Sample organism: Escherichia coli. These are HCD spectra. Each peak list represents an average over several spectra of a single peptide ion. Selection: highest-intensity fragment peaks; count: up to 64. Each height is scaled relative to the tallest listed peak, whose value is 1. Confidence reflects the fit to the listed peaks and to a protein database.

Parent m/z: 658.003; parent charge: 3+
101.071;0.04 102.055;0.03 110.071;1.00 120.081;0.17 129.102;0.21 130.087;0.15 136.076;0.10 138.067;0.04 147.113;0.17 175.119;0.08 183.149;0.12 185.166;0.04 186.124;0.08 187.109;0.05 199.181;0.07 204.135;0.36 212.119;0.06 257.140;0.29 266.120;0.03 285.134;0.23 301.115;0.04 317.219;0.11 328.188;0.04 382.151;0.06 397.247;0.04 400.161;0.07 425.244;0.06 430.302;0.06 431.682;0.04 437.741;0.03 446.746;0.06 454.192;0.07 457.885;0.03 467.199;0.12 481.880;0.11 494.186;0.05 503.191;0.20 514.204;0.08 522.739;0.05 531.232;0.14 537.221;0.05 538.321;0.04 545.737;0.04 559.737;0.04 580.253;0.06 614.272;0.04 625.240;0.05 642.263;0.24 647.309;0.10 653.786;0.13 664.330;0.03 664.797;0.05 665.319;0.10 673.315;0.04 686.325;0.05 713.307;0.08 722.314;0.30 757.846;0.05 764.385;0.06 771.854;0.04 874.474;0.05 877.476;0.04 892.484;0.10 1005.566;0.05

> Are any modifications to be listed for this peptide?
Yes, it has a potassium ion in place of a proton on D12.

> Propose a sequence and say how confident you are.
* HFDNQPIDLPLDVLLGK plus a potassium ion in place of a proton (+37.956 Da), site not determined (very strong)

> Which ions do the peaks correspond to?
110.071 (imm H) | 204.135 (y2) | 722.314 (b12++) | 257.140 (a2) | 642.263 (b5) | 285.134 (b2) | 129.102 (y1-H2O) | 147.113 (y1) | 120.081 (imm F) | 130.087 (y1-NH3) | 317.219 (y3) | 892.484 (y8) | 514.204 (b4) | 186.124 (y2-H2O) | 713.307 (b12-H2O++) | 400.161 (b3) | 446.746 (y8++) | 382.151 (b3-H2O) | 430.302 (y4) | 1005.566 (y9) | 874.474 (y8-H2O) | 187.109 (y2-NH3) | 625.240 (b5-NH3) | 101.071 (imm Q) | 771.854 (b13++) | 614.272 (a5) | 437.741 (y8-H2O++)

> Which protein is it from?
Phosphoribosylformylglycinamidine synthase (purL, P15254), residues 592 to 608.

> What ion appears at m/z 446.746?
The ion y8++ accounts for m/z 446.746: the last 8 residues (PLDVLLGK), charge 2+.

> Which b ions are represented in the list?
b2, b3, b4, b5, b12 and b13.

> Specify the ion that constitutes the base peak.
Peak at m/z 110.071, assigned imm H: the immonium ion of histidine.